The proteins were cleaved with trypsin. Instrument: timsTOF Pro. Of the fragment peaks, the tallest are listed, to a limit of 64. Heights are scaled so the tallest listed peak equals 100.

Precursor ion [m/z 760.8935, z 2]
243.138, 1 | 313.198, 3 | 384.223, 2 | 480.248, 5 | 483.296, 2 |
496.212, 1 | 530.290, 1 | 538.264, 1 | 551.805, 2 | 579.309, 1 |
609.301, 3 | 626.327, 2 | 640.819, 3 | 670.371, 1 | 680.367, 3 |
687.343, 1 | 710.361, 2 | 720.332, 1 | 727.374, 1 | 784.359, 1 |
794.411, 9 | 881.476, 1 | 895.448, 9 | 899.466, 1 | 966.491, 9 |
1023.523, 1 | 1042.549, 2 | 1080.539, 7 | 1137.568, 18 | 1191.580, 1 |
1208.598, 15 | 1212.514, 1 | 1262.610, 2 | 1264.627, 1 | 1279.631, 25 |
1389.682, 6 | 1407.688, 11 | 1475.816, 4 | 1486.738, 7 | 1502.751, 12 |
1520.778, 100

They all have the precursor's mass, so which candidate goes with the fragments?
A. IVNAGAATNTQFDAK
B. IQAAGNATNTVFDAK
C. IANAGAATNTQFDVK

Which one? B, IQAAGNATNTVFDAK. Ion matches (b and y): 2 for A, 14 for B and 2 for C.

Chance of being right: 99%
Matched peaks: 384.223 [b4], 480.248 [y4], 538.264 [b6-NH3], 579.309 [y5], 609.301 [b7-NH3], 626.327 [b7], 680.367 [y6], 727.374 [b8], 794.411 [y7], 895.448 [y8], 966.491 [y9], 1023.523 [b11-H2O], 1080.539 [y10], 1137.568 [y11], 1191.580 [y12-NH3], 1208.598 [y12], 1262.610 [y13-NH3], 1279.631 [y13], 1389.682 [y14-H2O], 1407.688 [y14], 1520.778 [prec]